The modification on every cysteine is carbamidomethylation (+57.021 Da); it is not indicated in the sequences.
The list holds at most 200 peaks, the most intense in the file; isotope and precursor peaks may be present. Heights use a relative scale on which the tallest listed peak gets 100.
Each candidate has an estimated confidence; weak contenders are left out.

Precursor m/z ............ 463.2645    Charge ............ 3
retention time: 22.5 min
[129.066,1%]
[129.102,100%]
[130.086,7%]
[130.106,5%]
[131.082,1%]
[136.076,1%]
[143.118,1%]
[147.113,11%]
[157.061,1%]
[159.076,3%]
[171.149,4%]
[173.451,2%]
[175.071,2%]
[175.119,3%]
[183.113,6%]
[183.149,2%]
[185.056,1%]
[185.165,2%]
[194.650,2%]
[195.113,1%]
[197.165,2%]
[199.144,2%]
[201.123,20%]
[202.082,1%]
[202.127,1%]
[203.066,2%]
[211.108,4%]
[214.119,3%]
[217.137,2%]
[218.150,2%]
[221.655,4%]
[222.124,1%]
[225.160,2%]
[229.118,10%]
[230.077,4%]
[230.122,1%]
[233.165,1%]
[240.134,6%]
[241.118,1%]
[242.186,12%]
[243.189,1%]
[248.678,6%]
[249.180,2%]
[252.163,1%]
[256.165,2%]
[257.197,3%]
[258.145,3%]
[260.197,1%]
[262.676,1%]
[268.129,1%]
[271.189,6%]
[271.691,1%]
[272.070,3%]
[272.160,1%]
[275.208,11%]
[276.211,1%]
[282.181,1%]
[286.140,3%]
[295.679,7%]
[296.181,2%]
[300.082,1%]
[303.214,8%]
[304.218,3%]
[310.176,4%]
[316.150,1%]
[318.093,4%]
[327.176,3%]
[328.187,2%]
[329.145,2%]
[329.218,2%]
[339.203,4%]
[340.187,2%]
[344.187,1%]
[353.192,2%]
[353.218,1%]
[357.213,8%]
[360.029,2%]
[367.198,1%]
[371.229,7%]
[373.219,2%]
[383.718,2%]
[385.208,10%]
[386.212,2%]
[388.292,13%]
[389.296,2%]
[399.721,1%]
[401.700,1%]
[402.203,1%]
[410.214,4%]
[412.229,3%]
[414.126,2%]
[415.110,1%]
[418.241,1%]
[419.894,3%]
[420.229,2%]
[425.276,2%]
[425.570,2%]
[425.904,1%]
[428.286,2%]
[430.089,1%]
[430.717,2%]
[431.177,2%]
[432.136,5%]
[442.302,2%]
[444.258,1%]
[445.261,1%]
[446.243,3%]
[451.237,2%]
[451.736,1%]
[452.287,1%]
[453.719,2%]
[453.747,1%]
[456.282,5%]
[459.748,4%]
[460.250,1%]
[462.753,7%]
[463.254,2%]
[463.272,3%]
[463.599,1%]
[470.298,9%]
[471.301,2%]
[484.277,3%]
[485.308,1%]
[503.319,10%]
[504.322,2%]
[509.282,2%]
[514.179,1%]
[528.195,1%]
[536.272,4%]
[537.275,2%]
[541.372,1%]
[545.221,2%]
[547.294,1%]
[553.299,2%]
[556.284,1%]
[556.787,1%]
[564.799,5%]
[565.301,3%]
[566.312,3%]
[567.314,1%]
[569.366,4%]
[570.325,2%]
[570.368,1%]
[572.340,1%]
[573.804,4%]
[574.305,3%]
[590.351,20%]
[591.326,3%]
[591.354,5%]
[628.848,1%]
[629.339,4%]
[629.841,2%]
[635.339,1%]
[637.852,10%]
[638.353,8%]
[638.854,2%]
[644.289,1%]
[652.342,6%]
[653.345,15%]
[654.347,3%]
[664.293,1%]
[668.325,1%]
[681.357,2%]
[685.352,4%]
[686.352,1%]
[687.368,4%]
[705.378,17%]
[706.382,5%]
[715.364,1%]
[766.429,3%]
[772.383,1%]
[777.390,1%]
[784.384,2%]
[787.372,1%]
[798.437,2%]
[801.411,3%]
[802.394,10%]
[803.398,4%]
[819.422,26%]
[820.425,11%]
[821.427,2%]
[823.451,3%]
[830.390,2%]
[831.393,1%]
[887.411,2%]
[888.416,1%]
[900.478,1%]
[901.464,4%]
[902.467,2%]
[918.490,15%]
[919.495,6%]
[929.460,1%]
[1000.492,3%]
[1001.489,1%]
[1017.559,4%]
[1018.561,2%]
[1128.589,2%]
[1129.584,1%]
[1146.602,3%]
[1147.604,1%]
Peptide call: IKEVVNDSDLKK
Confidence: near certain
Chemical formula: C60H106N16O21
Monoisotopic mass: 1386.7718 Da
Precursor mass error: -0.1 ppm
Explained intensity: 71%
Backbone bonds with an ion: 11 of 11
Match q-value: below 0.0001
Protein: Chaperone protein DnaK (dnaK, A0AA86AMD5)
Assignments: 147.11: y1 +K, 275.21: y2 +K, 388.29: y3 +L, 194.65: y3(2+), 503.32: y4 +D, 252.16: y4(2+), 590.35: y5 +S, 295.68: y5(2+), 705.38: y6 +D, 353.19: y6(2+), 819.42: y7 +N, 410.21: y7(2+), 918.49: y8 +V, 459.75: y8(2+), 1017.56: y9 +V, 509.28: y9(2+), 1146.60: y10 +E, 573.80: y10(2+), 637.85: y11(2+) +K, 425.57: y11(3+), 242.19: b2 +IK, 371.23: b3 +E, 470.30: b4 +V, 569.37: b5 +V, 798.44: b7 +ND, 399.72: b7(2+), 1000.49: b9 +SD, 129.10: y1-18, 130.09: y1-17, 257.20: y2-18, 485.31: y4-18, 572.34: y5-18, 687.37: y6-18, 344.19: y6-18(2+), 801.41: y7-18, 802.39: y7-17, 401.70: y7-17(2+), 900.48: y8-18, 901.46: y8-17, 451.24: y8-17(2+), 1128.59: y10-18, 564.80: y10-18(2+), 628.85: y11-18(2+), 629.34: y11-17(2+), 225.16: b2-17, 353.22: b3-18, 452.29: b4-18, 442.30: a4, 541.37: a5, 171.15: internal VV-28, 175.07: internal DS-28, 185.06: internal DS-18, 199.14: internal VV, 201.12: internal EV-28, 202.08: internal ND-28, 203.07: internal DS, 211.11: internal EV-18, 214.12: internal VN, 229.12: internal EV, 230.08: internal ND, 240.13: internal KE-18, 258.15: internal KE, 300.08: internal DSD-18, 310.18: internal EVV-18, 316.15: internal SDL, 318.09: internal DSD, 328.19: internal EVV, 329.15: internal VND, 339.20: internal KEV-18, 357.21: internal KEV, 431.18: internal DSDL, 432.14: internal NDSD, 456.28: internal KEVV, 130.11: y1-18 13C, 202.13: internal EV-28 13C, 230.12: internal EV 13C, 243.19: b2 13C, 276.21: y2 13C, 296.18: y5(2+) 13C, 389.30: y3 13C, 402.20: y7-17(2+) 13C, 425.90: y11(3+) 13C, 451.74: y8-17(2+) 13C, 460.25: y8(2+) 13C, 471.30: b4 13C, 504.32: y4 13C, 565.30: y10-18(2+) 13C, 570.37: b5 13C, 574.31: y10(2+) 13C, 591.35: y5 13C, 629.84: y11-17(2+) 13C, 638.35: y11(2+) 13C, 638.85: y11(2+) 13C2, 706.38: y6 13C, 803.40: y7-17 13C, 820.43: y7 13C, 821.43: y7 13C2, 902.47: y8-17 13C, 919.50: y8 13C, 1001.49: b9 13C, 1018.56: y9 13C, 1129.58: y10-18 13C, 1147.60: y10 13C

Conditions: Species in the dataset: Sulfurospirillum multivorans and Sulfurospirillum cavolei NBRC 109482. Experimental condition: material: cells; extract: crude extract, short SDS gel cleanup. The enzyme used for digestion was trypsin. Precursors were fragmented using HCD; instrument: Orbitrap Fusion.